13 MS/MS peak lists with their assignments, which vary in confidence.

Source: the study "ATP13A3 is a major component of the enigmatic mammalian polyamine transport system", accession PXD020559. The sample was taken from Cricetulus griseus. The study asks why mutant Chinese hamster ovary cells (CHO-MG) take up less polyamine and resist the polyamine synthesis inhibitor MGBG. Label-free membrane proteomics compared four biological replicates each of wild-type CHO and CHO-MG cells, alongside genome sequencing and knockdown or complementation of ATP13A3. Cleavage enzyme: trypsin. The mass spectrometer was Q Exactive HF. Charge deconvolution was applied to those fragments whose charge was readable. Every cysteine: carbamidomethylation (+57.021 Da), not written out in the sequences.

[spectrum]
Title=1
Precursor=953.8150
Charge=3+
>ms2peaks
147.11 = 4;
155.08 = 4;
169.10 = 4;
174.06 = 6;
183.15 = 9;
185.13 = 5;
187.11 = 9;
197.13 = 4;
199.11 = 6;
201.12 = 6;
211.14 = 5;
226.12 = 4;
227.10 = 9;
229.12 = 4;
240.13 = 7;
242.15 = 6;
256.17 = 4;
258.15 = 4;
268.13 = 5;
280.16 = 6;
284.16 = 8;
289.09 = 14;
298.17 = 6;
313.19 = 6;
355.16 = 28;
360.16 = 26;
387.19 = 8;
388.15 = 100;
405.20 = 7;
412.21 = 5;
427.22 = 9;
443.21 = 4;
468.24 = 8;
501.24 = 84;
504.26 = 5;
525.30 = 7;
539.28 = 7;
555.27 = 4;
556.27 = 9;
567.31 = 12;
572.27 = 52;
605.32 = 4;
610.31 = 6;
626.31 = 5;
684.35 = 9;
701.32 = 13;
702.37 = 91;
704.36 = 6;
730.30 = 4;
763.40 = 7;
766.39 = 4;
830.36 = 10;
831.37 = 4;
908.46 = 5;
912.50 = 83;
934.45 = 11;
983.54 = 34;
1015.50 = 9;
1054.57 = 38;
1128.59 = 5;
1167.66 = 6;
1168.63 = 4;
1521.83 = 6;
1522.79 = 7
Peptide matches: {"ALQIAMCAPVMVELEGETDPLLIAM(ox)K": "very low", "ALQIAM(ox)CAPVMVELEGETDPLLIAMK": "very low", "ALQIAMCAPVM(ox)VELEGETDPLLIAMK": "very low", "DIGISPNPNSLLISWSRGSGNVEQYR": "very low"}
Precursor neutral mass: 2858.423 Da
Peak labels (top candidate): 147.11 y1 | 185.13 b2 | 313.19 b3 | 1128.59 y10-H2O

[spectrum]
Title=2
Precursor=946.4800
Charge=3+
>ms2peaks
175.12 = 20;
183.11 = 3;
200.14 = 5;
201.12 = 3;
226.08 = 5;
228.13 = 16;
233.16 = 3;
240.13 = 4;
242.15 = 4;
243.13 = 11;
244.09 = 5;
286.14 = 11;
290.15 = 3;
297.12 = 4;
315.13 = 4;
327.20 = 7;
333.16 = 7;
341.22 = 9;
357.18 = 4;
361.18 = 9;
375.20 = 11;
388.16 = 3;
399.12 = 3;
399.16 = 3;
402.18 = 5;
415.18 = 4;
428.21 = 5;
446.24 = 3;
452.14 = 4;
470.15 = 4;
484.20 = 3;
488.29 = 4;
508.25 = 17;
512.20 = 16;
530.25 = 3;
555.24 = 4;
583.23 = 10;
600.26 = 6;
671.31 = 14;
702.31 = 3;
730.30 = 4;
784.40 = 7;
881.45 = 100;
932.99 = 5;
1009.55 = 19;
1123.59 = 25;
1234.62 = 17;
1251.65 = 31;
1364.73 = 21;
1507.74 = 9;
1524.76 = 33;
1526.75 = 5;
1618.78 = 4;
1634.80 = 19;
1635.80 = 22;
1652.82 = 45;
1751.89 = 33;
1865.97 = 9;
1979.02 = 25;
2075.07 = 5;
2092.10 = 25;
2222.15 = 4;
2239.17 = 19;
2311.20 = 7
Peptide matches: {"RADAVM(ox)AAAAAVAAAAAEPWPELELAER": "low"}
Precursor neutral mass: 2836.418 Da
Peak labels: 175.12 y1 | 375.20 y3 | 488.29 y4 | 1652.82 y15 | 508.25 b11^2+ | 1979.02 b21 | 1634.80 y15-H2O | 1635.80 y15-NH3 | 357.18 b7-H2O^2+ | 428.21 b9-H2O^2+ | 242.15 internal AAV | 286.14 internal DAV

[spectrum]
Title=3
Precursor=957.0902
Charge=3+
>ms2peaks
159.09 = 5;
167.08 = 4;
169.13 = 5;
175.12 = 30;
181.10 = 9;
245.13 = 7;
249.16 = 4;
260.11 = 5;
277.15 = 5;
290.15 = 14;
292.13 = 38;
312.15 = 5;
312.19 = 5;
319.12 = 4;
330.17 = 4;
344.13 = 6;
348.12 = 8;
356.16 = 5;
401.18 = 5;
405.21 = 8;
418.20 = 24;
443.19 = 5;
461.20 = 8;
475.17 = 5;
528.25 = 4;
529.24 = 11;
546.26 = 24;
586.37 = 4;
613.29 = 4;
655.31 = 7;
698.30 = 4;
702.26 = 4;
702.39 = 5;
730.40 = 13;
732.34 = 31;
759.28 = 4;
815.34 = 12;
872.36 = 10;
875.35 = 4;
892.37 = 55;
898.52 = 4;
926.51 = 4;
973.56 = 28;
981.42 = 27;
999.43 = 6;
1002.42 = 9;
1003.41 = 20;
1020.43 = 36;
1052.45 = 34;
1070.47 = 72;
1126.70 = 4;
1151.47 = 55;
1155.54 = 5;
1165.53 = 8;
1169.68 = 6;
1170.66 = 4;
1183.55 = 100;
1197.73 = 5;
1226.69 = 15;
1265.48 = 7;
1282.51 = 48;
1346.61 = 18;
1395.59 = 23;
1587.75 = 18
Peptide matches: {"LPTPMDCPSAIYQLMMQCWQQDR": "very high"}
Formula: C122H189N33O37S5
Precursor neutral mass: 2868.249 Da
Peak labels: 175.12 y1 | 290.15 y2 | 418.20 y3 | 546.26 y4 | 732.34 y5 | 892.37 y6 | 1020.43 y7 | 1151.47 y8 | 1282.51 y9 | 1395.59 y10 | 698.30 y10^2+ | 312.19 b3 | 655.31 b6 | 815.34 b7 | 999.43 b9 | 1070.47 b10 | 1183.55 b11 | 1346.61 b12 | 1587.75 b14 | 401.18 y3-NH3 | 528.25 y4-H2O | 529.24 y4-NH3 | 875.35 y6-NH3 | 1002.42 y7-H2O | 1003.41 y7-NH3 | 1265.48 y9-NH3 | 981.42 b9-H2O | 1052.45 b10-H2O | 1165.53 b11-H2O | 245.13 internal LM | 249.16 internal IY-CO | 260.11 internal MQ | 277.15 internal IY | 292.13 internal YQ | 344.13 internal PMD | 405.21 internal IYQ | 475.17 internal QCW | 702.26 internal PTPMDC | 159.09 imm(W)

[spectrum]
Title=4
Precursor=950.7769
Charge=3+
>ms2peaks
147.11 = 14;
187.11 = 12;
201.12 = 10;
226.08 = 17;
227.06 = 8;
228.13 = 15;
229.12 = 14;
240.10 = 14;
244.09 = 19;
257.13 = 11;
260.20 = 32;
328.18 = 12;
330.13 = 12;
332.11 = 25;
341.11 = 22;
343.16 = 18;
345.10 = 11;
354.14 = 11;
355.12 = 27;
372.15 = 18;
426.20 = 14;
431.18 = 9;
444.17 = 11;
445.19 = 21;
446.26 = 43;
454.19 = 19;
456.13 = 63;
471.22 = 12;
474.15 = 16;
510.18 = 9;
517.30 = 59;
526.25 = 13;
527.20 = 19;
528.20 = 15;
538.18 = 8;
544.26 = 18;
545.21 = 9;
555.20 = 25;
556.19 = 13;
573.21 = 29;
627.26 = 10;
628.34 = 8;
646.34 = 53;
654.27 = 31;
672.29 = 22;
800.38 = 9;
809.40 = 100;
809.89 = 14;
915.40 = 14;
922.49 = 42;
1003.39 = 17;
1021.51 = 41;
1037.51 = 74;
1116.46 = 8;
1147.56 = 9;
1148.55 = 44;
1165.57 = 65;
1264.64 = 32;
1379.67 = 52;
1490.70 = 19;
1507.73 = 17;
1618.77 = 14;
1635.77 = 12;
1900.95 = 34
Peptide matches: {"ENDDVVSEDLVQQDVQDLYEAGELK": "very high"}
Formula: C120H188N30O50
Precursor neutral mass: 2849.309 Da
Peak labels: 147.11 y1 | 260.20 y2 | 446.26 y4 | 517.30 y5 | 646.34 y6 | 809.40 y7 | 922.49 y8 | 1037.51 y9 | 1165.57 y10 | 1264.64 y11 | 1379.67 y12 | 1507.73 y13 | 244.09 b2 | 474.15 b4 | 573.21 b5 | 1003.39 b9 | 1116.46 b10 | 1147.56 y10-H2O | 1148.55 y10-NH3 | 1490.70 y13-NH3 | 1618.77 y14-NH3 | 809.89 y14-NH3^2+ | 226.08 b2-H2O | 227.06 b2-NH3 | 341.11 b3-H2O | 456.13 b4-H2O | 555.20 b5-H2O | 654.27 b6-H2O | 187.11 internal VS | 201.12 internal DL-CO | 228.13 internal VQ | 229.12 internal DL | 257.13 internal QQ | 328.18 internal DLV | 330.13 internal DDV | 332.11 internal SED | 343.16 internal QDV | 345.10 internal NDD | 372.15 internal QQD | 431.18 internal VSED | 444.17 internal NDDV | 445.19 internal SEDL | 471.22 internal VQQD

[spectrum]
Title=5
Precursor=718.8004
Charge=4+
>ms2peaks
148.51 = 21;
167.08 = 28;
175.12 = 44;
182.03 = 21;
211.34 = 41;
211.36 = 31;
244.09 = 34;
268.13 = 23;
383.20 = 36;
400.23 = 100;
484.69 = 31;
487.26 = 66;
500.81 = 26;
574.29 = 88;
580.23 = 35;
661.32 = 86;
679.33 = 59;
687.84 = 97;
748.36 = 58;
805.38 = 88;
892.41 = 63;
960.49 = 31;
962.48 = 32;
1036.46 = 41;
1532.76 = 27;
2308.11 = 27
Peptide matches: {"GGGGHSSSSSSSGSGSGSGSPSTGSSGSSSSPGAR": "high"}
Formula: C105H170N40O55
Organism: Cricetulus griseus
Precursor neutral mass: 2871.172 Da
Peak labels: 175.12 y1 | 400.23 y4 | 487.26 y5 | 574.29 y6 | 661.32 y7 | 748.36 y8 | 805.38 y9 | 892.41 y10 | 1036.46 y12 | 383.20 y4-NH3

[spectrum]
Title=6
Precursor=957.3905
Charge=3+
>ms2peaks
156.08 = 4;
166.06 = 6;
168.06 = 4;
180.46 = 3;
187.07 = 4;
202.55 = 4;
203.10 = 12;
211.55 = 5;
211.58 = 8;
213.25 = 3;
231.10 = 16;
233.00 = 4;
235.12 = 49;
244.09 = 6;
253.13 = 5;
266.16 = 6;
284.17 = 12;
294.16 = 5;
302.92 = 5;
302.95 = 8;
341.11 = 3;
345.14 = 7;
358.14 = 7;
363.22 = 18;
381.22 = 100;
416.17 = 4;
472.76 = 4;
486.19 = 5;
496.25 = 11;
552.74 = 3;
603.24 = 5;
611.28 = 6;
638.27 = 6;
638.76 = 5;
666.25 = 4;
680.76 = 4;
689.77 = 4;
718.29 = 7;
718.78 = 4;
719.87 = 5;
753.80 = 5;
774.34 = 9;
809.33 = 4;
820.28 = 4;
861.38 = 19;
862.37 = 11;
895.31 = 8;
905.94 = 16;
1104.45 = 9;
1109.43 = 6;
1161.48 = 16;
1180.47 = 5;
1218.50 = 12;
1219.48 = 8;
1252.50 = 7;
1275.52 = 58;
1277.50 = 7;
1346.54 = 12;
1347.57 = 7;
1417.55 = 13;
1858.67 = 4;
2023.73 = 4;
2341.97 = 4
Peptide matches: {"TENAGDQHGGGGGGGGSGAAGGGGGESYDDPHK": "high"}
Formula: C112H164N40O50
Organism: Cricetulus griseus
Precursor neutral mass: 2869.150 Da
Peak labels: 284.17 y2 | 381.22 y3 | 496.25 y4 | 611.28 y5 | 774.34 y6 | 861.38 y7 | 1104.45 y10 | 552.74 y10^2+ | 1161.48 y11 | 1218.50 y12 | 1275.52 y13 | 638.27 y13^2+ | 1346.54 y14 | 231.10 b2 | 345.14 b3 | 416.17 b4 | 1252.50 b15 | 266.16 y2-H2O | 363.22 y3-H2O | 1219.48 y29-NH3^2+ | 689.77 b17-H2O^2+ | 718.29 b18-H2O^2+ | 718.78 b18-NH3^2+ | 753.80 b19-H2O^2+ | 203.10 a2 | 187.07 internal GE | 235.12 internal PH | 244.09 internal EN | 358.14 internal NAGD

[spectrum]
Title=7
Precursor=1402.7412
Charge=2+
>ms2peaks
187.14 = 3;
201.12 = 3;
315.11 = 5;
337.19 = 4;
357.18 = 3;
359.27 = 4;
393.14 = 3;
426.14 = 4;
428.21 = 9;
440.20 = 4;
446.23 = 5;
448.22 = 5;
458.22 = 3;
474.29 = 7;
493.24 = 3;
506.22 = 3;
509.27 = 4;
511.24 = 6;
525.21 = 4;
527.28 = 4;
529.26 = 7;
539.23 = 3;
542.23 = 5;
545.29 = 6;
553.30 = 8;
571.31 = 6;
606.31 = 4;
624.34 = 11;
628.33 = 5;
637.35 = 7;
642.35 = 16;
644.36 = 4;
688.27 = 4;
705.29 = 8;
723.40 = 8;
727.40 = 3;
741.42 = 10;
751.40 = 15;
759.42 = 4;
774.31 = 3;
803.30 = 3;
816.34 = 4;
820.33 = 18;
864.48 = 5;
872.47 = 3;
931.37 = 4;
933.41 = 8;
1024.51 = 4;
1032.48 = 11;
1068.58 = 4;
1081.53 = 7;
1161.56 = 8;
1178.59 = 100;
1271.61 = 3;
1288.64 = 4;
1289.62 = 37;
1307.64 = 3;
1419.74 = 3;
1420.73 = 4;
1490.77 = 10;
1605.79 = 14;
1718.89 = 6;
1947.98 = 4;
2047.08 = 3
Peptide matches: {"TISSSLAVVDLIDAIQPGCINYDLVK": "very high"}
Formula: C124H206N30O41S
Precursor neutral mass: 2803.468 Da
Peak labels: 359.27 y3 | 474.29 y4 | 637.35 y5 | 751.40 y6 | 864.48 y7 | 1024.51 y8 | 1081.53 y9 | 1178.59 y10 | 1419.74 y12 | 1490.77 y13 | 1605.79 y14 | 1718.89 y15 | 759.42 b8 | 1161.56 y10-NH3 | 1288.64 y11-H2O | 1289.62 y11-NH3 | 458.22 b5-H2O | 571.31 b6-H2O | 642.35 b7-H2O | 741.42 b8-H2O | 1068.58 b11-H2O | 187.14 a2 | 201.12 internal IS | 315.11 internal PGC | 393.14 internal NYD | 506.22 internal INYD | 1420.73 y12 isotope

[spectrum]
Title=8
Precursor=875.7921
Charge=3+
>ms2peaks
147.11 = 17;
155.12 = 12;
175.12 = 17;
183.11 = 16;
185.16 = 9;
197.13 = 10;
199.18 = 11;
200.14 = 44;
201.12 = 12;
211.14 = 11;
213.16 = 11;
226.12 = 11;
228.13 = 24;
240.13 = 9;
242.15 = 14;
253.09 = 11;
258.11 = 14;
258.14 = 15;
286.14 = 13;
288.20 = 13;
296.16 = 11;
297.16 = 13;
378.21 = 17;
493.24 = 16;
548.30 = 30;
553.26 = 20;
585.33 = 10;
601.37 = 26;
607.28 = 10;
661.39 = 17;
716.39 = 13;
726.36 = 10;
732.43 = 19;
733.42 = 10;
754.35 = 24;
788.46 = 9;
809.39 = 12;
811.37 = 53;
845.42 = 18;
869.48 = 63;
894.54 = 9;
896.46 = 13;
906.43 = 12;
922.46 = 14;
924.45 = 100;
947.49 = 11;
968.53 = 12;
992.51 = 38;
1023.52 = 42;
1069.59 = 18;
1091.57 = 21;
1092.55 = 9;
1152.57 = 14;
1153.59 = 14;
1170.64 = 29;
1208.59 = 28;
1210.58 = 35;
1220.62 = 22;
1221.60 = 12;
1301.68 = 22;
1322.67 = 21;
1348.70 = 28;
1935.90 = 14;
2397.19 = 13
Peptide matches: {"IIHDNFGIVEGLM(ox)TTVHAITATQK": "high"}
Formula: C116H189N31O36S
Precursor neutral mass: 2624.354 Da
Peak labels: 147.11 y1 | 548.30 y5 | 661.39 y6 | 732.43 y7 | 869.48 y8 | 968.53 y9 | 1069.59 y10 | 1170.64 y11 | 240.13 b4^2+ | 297.16 b5^2+ | 947.49 b17^2+ | 258.14 y2-NH3 | 992.51 b9-NH3 | 199.18 a2 | 286.14 internal VEG

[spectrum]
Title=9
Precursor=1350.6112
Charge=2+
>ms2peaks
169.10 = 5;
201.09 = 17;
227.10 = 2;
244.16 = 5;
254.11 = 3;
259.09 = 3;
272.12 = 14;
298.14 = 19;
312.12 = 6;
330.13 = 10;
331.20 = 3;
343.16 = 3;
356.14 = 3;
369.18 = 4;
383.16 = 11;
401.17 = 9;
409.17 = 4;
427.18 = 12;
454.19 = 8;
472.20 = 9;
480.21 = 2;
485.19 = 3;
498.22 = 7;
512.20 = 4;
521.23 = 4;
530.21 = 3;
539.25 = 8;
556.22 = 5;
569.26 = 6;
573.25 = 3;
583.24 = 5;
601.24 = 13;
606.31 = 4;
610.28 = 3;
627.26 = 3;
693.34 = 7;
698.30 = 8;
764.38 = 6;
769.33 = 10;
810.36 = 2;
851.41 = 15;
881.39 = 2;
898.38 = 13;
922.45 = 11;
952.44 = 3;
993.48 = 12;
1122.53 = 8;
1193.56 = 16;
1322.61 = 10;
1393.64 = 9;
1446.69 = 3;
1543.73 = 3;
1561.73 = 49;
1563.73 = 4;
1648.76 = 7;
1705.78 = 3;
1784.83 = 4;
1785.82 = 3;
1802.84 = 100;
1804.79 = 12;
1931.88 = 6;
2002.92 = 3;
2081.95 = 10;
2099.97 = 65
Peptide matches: {"EAAEAEPAEPGSPAAEAEAASASSTSSPK": "very high"}
Formula: C110H174N30O49
Organism: Cricetulus griseus
Precursor neutral mass: 2699.208 Da
Peak labels: 244.16 y2 | 331.20 y3 | 606.31 y6 | 693.34 y7 | 764.38 y8 | 851.41 y9 | 922.45 y10 | 993.48 y11 | 1122.53 y12 | 1193.56 y13 | 1322.61 y14 | 1393.64 y15 | 1561.73 y17 | 1648.76 y18 | 1705.78 y19 | 1802.84 y20 | 1931.88 y21 | 2002.92 y22 | 2099.97 y23 | 201.09 b2 | 272.12 b3 | 401.17 b4 | 472.20 b5 | 601.24 b6 | 698.30 b7 | 769.33 b8 | 898.38 b9 | 1543.73 y17-H2O | 1784.83 y20-H2O | 1785.82 y20-NH3 | 2081.95 y23-H2O | 254.11 b3-H2O | 383.16 b4-H2O | 454.19 b5-H2O | 583.24 b6-H2O | 573.25 a6 | 169.10 internal PA | 227.10 internal EP | 298.14 internal AEP | 312.12 internal EAE-H2O | 330.13 internal EAE | 343.16 internal AAEA | 369.18 internal AEPA | 427.18 internal EAEP | 539.25 internal PAEPGS | 569.26 internal PAAEAE

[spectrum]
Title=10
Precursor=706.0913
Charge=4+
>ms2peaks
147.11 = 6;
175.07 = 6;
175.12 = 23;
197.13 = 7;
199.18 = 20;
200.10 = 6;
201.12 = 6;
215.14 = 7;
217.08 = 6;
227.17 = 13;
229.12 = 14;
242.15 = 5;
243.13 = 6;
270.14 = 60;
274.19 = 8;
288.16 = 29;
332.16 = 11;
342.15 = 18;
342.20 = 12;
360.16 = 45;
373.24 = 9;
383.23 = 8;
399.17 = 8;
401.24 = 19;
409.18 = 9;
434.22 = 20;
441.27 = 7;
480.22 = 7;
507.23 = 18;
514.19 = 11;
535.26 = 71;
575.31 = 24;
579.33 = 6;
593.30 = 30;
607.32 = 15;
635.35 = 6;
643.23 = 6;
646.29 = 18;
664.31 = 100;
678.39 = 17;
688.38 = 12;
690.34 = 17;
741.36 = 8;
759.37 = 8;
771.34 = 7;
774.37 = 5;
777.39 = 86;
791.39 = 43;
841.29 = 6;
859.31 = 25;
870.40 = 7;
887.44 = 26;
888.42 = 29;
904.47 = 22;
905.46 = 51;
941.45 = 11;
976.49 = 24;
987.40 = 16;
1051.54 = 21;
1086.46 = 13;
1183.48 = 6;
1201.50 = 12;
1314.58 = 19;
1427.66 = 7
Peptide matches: {"SSILLDVKPWDDETDMAQLETCVR": "high"}
Formula: C120H193N31O43S2
Precursor neutral mass: 2820.336 Da
Peak labels: 175.12 y1 | 274.19 y2 | 434.22 y3 | 535.26 y4 | 664.31 y5 | 777.39 y6 | 905.46 y7 | 976.49 y8 | 175.07 b2 | 288.16 b3 | 401.24 b4 | 646.29 y5-H2O | 887.44 y7-H2O | 888.42 y7-NH3 | 270.14 b3-H2O | 383.23 b4-H2O | 741.36 b13-NH3^2+ | 791.39 b14-H2O^2+ | 373.24 a4 | 199.18 internal IL-CO | 200.10 internal AQ | 201.12 internal SI | 215.14 internal LE-CO | 217.08 internal TD | 227.17 internal IL | 229.12 internal LD | 242.15 internal QL | 243.13 internal LE | 342.20 internal LLD | 399.17 internal PWD | 441.27 internal LLDV | 514.19 internal PWDD | 643.23 internal PWDDE

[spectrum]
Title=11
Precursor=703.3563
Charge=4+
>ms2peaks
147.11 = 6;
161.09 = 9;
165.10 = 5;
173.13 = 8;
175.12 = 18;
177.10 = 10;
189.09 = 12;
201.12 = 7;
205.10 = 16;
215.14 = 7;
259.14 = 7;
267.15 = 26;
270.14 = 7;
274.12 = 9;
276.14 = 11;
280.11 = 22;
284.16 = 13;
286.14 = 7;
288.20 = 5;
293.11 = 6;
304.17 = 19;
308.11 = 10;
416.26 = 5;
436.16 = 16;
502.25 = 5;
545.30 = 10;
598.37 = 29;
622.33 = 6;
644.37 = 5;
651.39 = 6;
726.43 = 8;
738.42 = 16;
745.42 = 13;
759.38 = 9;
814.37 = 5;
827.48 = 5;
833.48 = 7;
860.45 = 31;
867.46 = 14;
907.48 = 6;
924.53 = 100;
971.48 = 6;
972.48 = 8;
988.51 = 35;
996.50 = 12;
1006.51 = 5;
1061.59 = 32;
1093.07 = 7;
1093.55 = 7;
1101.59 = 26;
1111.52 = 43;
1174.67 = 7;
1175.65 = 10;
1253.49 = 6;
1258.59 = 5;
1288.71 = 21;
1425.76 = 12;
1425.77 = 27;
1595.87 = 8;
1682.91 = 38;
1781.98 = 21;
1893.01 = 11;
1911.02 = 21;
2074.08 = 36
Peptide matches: {"TSICFQYEVSAVHNLHPTQPNLVR": "very high"}
Formula: C124H192N36O37S
Precursor neutral mass: 2809.396 Da
Peak labels: 175.12 y1 | 598.37 y5 | 726.43 y6 | 924.53 y8 | 1061.59 y9 | 1174.67 y10 | 1288.71 y11 | 1425.77 y12 | 1595.87 y14 | 1682.91 y15 | 1781.98 y16 | 1911.02 y17 | 2074.08 y18 | 189.09 b2 | 1893.01 y17-H2O | 284.16 b3-H2O | 161.09 a2 | 173.13 internal SI-CO | 201.12 internal SI | 274.12 internal IC | 276.14 internal FQ | 280.11 internal CF-CO | 293.11 internal YE | 308.11 internal CF | 436.16 internal CFQ | 502.25 internal HNLH

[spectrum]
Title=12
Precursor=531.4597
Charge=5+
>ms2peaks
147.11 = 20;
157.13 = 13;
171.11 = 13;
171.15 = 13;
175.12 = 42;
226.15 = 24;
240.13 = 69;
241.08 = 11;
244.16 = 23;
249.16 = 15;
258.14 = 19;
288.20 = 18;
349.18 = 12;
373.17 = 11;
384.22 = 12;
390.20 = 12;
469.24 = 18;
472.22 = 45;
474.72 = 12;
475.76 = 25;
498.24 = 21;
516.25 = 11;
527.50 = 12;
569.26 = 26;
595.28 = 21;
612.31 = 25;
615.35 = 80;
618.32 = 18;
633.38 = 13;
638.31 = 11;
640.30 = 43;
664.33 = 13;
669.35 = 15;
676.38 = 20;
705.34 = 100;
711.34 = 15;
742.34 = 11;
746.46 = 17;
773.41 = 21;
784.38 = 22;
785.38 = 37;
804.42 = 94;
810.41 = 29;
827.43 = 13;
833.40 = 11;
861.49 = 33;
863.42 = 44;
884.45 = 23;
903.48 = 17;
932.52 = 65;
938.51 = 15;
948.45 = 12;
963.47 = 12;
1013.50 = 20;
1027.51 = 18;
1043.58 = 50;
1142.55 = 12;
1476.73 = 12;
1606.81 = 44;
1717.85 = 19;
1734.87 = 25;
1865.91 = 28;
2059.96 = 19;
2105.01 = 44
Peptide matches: {"ADREPAAVKPTENNEEESAPKQDK": "high"}
Formula: C109H177N33O44
Organism: Cricetulus griseus
Precursor neutral mass: 2652.262 Da
Peak labels: 147.11 y1 | 390.20 y3 | 615.35 y5 | 773.41 y7 | 516.25 y9^2+ | 472.22 b4 | 569.26 b5 | 640.30 b6 | 711.34 b7 | 810.41 b8 | 938.51 b9 | 373.17 y3-NH3 | 669.35 y6-NH3 | 884.45 y8-H2O | 1013.50 y9-H2O | 1142.55 y10-H2O | 963.47 y17-NH3^2+ | 1476.73 b14-NH3 | 612.31 a6 | 240.13 internal PAA | 384.22 internal SAPK | 469.24 internal PKQD

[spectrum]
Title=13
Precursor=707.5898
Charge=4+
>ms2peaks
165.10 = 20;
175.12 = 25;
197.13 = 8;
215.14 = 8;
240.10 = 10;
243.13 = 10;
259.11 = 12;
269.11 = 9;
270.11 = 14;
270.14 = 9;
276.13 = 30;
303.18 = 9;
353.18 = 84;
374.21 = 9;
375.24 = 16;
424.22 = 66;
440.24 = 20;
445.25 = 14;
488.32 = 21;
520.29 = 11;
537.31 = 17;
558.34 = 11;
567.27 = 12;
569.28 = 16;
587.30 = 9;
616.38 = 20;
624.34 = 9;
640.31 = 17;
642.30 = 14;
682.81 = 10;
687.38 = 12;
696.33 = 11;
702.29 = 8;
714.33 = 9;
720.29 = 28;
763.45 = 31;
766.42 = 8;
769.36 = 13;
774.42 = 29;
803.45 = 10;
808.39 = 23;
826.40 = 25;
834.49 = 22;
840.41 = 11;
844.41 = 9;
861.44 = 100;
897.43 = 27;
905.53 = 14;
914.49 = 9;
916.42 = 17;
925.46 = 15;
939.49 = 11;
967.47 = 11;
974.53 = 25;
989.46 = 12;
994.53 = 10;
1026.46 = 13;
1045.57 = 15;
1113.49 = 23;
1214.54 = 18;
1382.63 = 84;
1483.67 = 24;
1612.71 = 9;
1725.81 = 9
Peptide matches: {"FQPGDTLTEILETPATSEQEAEHQR": "very high"}
Formula: C120H187N33O46
Precursor neutral mass: 2826.330 Da
Peak labels: 175.12 y1 | 303.18 y2 | 440.24 y3 | 569.28 y4 | 640.31 y5 | 769.36 y6 | 1026.46 y8 | 1113.49 y9 | 1214.54 y10 | 1382.63 y12 | 1483.67 y13 | 1612.71 y14 | 1725.81 y15 | 276.13 b2 | 989.46 b9 | 682.81 y12-H2O^2+ | 259.11 b2-NH3 | 270.11 internal PGD | 270.14 internal TPA